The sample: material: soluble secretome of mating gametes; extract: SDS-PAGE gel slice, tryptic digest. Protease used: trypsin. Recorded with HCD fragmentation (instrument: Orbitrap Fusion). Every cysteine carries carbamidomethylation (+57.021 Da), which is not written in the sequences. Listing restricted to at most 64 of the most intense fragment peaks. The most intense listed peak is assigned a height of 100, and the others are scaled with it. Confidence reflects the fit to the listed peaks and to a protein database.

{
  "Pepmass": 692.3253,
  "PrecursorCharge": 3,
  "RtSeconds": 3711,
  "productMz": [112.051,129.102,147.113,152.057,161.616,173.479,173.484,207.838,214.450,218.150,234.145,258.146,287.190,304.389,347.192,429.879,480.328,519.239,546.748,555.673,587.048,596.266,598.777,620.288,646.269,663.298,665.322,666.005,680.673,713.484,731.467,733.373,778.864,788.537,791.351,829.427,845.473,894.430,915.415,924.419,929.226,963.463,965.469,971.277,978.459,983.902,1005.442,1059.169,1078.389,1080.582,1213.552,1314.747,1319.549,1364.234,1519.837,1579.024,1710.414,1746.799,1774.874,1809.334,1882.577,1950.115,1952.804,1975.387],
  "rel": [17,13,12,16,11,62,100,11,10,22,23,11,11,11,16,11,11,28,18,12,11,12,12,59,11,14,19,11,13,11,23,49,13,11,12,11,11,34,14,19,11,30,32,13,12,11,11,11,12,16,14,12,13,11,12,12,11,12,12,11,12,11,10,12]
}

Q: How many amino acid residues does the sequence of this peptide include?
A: 20 amino acid residues.

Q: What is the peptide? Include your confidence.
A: GGLSEEHLAAM(+15.99)TEITGDEAK
How sure: 0.99

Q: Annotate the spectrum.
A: 147.11: y1; 218.15: y2; 347.19: y3; 519.24: y5; 620.29: y6; 733.37: y7; 963.46: y9; 924.42: y17^2; 894.43: b9; 965.47: b10; 1213.55: b12; 778.86: b15^2; 129.10: y1-18; 546.75: y10-18^2; 915.42: y17-18^2; 258.15: internal-GLS

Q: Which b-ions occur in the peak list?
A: b9, b10, b12 and b15.

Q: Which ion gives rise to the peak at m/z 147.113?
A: The ion y1 accounts for m/z 147.113: the last residue (K), charge 1+.

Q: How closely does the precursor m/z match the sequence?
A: The computed m/z is 692.3248; the error is therefore +0.8 ppm.